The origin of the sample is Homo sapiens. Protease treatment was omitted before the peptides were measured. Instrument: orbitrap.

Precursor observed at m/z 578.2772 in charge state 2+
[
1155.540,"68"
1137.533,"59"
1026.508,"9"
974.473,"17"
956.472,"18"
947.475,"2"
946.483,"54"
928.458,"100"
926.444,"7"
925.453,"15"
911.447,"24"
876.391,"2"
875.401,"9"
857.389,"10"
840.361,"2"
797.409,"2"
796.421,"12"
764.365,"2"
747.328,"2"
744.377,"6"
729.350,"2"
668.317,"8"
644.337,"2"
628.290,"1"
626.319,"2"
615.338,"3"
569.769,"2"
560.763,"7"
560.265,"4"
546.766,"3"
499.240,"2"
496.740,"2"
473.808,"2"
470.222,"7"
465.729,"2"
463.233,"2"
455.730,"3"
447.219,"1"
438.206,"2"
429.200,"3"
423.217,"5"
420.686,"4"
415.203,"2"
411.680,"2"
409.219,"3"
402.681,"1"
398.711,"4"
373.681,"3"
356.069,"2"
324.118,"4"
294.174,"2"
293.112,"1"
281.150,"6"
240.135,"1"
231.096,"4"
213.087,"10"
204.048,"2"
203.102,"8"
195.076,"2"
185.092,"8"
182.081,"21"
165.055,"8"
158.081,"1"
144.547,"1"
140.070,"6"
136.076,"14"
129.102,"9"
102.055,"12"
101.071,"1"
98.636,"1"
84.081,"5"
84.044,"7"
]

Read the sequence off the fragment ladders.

Precursor (2+) at m/z 578.2772: neutral mass 1154.540 Da.

y fragments, read from the C-terminus, starting with one water and one proton (19.018):
y1 182.081: +163.063 = Y
y2 281.150: +99.069 = V
y? 668.317: +387.167 = residues left unassigned
y? 796.421: +128.104 = K
y? 925.453: +129.032 = E
y? 1026.508: +101.055 = T
Last y -> MH+ (whole peptide): 129.04 = E

Starting from a proton (1.007), the b series reads from the N-terminus:
b2 231.096: +230.089 = a gap consistent with E + T
b? 644.337: +413.241 = residues left unassigned
b? 875.401: +231.064 = a gap consistent with C + Q
b? 974.473: +99.072 = V
Last b ion to MH+ minus water: 163.06 = Y

From b 644.337, y 668.317 and the neutral mass: 156.10 = R

What the steps support is ETEKR<231.064>VY; they leave the rest open.

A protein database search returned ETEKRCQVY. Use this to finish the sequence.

CQ weighs 231.068, for the gap of 231.064.
Whole peptide: calculated 1154.539 Da, measured 1154.540.

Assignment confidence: 99%
Peak identities:
  84.044 imm E-H2O
  84.081 imm K-NH3
  101.071 imm Q
  102.055 a1
  136.076 imm Y
  182.081 y1
  203.102 a2
  213.087 b2-H2O
  231.096 b2
  281.150 y2
  398.711 y6++
  429.200 b7-H2O++
  438.206 b7++
  463.233 y7++
  470.222 b4-H2O
  569.769 parent-NH3++
  626.319 b5-H2O
  644.337 b5
  668.317 y5
  796.421 y6
  857.389 b7-H2O
  875.401 b7
  925.453 y7
  946.483 a8
  956.472 b8-H2O
  974.473 b8
  1026.508 y8
  1155.540 parent